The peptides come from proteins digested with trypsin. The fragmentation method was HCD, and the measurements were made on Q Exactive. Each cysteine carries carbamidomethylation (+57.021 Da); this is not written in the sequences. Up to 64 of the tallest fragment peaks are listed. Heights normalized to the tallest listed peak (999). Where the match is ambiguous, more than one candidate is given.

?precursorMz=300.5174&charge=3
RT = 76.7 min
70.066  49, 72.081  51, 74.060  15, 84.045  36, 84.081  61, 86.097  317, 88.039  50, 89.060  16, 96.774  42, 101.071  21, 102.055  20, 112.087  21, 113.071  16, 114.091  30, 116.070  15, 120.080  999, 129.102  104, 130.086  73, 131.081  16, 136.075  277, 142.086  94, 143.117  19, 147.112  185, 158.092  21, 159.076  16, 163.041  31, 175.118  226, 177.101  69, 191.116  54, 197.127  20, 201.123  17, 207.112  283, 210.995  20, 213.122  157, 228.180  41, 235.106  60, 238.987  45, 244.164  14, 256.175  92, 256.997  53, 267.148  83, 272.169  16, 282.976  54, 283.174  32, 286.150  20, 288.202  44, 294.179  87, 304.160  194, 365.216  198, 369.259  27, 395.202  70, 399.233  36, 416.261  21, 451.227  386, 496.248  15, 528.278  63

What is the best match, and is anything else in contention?
RVLDQIR [probable]

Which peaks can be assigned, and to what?
y1+ at 175.118, y2+ at 288.202, y3+ at 416.261, b2+ at 256.175, b3+ at 369.259, y1-NH3+ at 158.092, y3-NH3+ at 399.233, b2-NH3++ at 120.080, a2+ at 228.180, immonium V at 72.081, immonium Q-NH3 at 84.045, immonium L/I at 86.097, immonium D at 88.039, immonium Q at 101.071, immonium R-NH3 at 112.087

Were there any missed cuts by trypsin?
It contains 1, located after R1.